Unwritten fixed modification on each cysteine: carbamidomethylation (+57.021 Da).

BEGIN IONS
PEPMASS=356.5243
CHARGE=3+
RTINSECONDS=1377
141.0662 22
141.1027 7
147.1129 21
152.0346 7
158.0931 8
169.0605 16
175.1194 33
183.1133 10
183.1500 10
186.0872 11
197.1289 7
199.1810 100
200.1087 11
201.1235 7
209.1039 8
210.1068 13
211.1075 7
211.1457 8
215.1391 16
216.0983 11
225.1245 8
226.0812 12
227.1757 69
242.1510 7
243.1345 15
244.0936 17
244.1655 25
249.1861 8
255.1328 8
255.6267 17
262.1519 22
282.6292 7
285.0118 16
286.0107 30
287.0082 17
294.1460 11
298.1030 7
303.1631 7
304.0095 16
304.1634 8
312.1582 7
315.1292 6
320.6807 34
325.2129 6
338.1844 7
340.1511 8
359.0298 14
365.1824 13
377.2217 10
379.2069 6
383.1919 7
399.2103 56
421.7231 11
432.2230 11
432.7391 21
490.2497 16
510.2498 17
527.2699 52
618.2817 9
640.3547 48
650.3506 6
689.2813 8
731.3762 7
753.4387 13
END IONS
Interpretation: ANELLQHSR (almost certain, 99%)
Elemental formula: C44H74N16O15
Error: -0.8 ppm
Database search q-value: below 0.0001
Protein: Nuclear pore complex protein Nup155 (NUP155, A0A3Q1M9F3)
Species: Bos taurus
Observed mass: 1066.551 Da
Peak assignments: a2 at 158.09, b2-17 at 169.06, y1 at 175.12, b2 at 186.09, y3^2 at 200.11, y4-18^2 at 255.13, y4-17^2 at 255.63, y2 at 262.15, b3-17 at 298.10, b3 at 315.13, y5^2 at 320.68, y6^2 at 377.22, int(LQH) at 379.21, y3 at 399.21, y7-18^2 at 432.74, y8-17^2 at 490.25, y4 at 527.27, y5 at 640.35, y6 at 753.44

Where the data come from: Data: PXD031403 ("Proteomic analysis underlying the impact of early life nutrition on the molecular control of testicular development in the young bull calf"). Species sampled: Bos taurus. Sample conditions: material: testes parenchyma. The protease here was trypsin. For these measurements the instrument was Q Exactive and fragmentation was done by HCD.